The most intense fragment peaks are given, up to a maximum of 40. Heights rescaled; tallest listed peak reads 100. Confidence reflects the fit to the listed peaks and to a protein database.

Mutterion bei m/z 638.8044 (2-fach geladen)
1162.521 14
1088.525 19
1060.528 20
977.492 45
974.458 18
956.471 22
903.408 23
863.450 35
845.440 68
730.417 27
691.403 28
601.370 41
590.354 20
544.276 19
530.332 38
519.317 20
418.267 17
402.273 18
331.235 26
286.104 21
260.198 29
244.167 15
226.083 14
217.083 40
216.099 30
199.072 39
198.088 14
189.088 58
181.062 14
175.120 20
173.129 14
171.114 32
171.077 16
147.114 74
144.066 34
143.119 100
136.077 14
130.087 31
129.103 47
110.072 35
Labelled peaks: y1 = 147.114 | y2 = 260.198 | y3 = 331.235 | y4 = 402.273 | y6 = 530.332 | y7 = 601.370 | y8 = 730.417 | y9 = 845.440 | y11 = 1060.528 | b2 = 217.083 | y1-H2O = 129.103 | y1-NH3 = 130.087 | y10-NH3 = 956.471 | b2-H2O = 199.072 | b3-H2O = 286.104 | a2 = 189.088 | internal SQ-H2O = 198.088 | internal SQ = 216.099
Putative peptide: DTSQDEAGAAAIK
Estimated confidence: 99%
Backbone bonds with an ion: 9 of 12 | Observed mass: 1275.594 Da
Apparently also in the isolation window: GLQNGDTATSAIK [z=2] - b2 = 171.114 | y4 = 418.267 | y5 = 519.317 | y6 = 590.354 | y7 = 691.403 | y9 = 863.450 | y10 = 977.492

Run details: For digestion, trypsin was used. Fragmentation used: HCD.